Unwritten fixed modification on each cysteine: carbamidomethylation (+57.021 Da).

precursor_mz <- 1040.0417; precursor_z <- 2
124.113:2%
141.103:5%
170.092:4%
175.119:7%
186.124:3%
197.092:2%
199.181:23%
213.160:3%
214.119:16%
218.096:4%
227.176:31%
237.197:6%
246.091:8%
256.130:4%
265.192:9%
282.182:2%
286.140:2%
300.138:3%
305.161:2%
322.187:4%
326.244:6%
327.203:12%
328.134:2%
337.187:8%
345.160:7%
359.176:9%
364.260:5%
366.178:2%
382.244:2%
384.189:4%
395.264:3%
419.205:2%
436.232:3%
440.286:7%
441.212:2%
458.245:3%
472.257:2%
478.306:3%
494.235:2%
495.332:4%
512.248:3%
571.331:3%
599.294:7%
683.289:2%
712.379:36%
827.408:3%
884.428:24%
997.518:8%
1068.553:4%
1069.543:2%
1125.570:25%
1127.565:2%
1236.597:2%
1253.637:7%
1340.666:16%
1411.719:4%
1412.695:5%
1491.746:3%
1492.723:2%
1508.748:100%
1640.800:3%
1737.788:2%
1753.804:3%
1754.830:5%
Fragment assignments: y1 at 175.119; y2 at 322.187; y3 at 436.232; y4 at 599.294; y5 at 712.379; y6 at 827.408; y7 at 884.428; y8 at 997.518; y9 at 1068.553; y10 at 1125.570; y11 at 1253.637; y12 at 1340.666; y13 at 1411.719; y14 at 1508.748; b2 at 227.176; b3 at 326.244; b4 at 440.286; b5 at 571.331; y2-17 at 305.161; y3-17 at 419.205; y11-17 at 1236.597; y14-17 at 1491.746; a2 at 199.181; VN-28 internal at 186.124; LV internal at 213.160; VN internal at 214.119; NM-28 internal at 218.096; NM internal at 246.091; PAS internal at 256.130; IGD internal at 286.140; MPA internal at 300.138; LVN internal at 327.203; VNM internal at 345.160; PASQ internal at 384.189; PASQG internal at 441.212; LVNM internal at 458.245; PASQGA internal at 512.248
Hits:
- ILVNMPASQGAIGDIYNFR (high)
Elemental formula: C93H147N25O27S | Calculated mass: 2078.0619 Da | Mass error: +3.3 ppm | Intensity explained: 81% | Bonds covered: 17 of 18 | Measured neutral mass: 2078.069 Da | Order not fixed by the main ion series: none

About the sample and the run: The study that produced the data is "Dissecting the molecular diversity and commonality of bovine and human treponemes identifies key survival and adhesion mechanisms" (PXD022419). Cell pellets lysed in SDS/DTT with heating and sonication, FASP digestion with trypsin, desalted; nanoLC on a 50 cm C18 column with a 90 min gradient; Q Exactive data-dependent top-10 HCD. Recorded for this sample: material: cell pellet. Digestion protease: trypsin. Instrument for these spectra: Q Exactive.